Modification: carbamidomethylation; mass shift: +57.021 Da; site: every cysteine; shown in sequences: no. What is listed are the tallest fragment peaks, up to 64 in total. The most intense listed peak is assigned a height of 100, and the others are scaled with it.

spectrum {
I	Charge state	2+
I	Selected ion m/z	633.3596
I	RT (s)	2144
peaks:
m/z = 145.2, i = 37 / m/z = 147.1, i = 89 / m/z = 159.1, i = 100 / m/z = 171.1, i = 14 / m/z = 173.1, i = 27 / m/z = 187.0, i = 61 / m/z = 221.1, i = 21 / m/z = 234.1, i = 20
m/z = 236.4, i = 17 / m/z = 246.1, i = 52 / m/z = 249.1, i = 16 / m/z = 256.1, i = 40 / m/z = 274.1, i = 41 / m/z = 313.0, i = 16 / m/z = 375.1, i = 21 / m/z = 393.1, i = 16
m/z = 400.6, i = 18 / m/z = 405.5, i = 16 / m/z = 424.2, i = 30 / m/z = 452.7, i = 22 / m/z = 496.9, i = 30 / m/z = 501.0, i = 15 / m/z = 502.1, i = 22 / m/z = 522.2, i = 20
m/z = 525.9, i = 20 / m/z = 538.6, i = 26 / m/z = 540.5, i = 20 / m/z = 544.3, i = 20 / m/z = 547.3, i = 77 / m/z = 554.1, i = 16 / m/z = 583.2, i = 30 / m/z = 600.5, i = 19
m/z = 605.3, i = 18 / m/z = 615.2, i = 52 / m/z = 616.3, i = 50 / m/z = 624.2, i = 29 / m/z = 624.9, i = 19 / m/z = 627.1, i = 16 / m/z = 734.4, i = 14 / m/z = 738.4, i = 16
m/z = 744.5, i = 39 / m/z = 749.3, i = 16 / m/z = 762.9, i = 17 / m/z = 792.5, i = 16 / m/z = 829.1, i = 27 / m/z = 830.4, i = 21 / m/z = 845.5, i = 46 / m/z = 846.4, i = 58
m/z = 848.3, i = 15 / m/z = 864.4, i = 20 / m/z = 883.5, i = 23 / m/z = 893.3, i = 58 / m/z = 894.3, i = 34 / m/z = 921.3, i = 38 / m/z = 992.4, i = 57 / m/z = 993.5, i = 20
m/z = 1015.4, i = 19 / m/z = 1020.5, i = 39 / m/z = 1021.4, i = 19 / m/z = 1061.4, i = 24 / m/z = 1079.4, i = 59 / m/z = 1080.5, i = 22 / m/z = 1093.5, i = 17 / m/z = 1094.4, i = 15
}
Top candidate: TATFTKGDVVVK (prob. 0.99)
PTMs: none; Elemental formula: C57H96N14O18; Calculated mass: 1264.7027 Da; Protein match: Copper amine oxidase domain protein (HMPREF0389_01546, D6GTV7); Residues the ladder does not order: T1-A2, G7-V9
Labelled peaks:
* 145.2 = a2
* 147.1 = y1
* 173.1 = b2
* 246.1 = y2 or a3
* 256.1 = b3-H2O
* 274.1 = b3
* 393.1 = a4
* 496.9 = y9²⁺
* 522.2 = b5
* 547.3 = y10²⁺
* 616.3 = y6
* 624.2 = precursor-H2O²⁺
* 744.5 = y7
* 845.5 = y8
* 921.3 = b9
* 992.4 = y9
* 993.5 = y9 isotope
* 1020.5 = b10
* 1021.4 = b10 isotope
* 1093.5 = y10
* 1094.4 = y10 isotope

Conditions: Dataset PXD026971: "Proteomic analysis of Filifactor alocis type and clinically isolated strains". Taxon: Filifactor alocis. The study compares the whole proteomes of a Filifactor alocis reference strain and nine clinical oral isolates by label-free quantification, in triplicate cultures per strain. Strains carrying the RTX toxin gene ftxA are compared with strains lacking it. Experimental condition: material: cells; medium: fastidious anaerobe agar; time: 3 days; extract: tryptic digest (PreOmics iST). The enzyme used for digestion was trypsin. Setup: Orbitrap Fusion, HCD. MS2 resolution: low (0.5 m/z tolerance).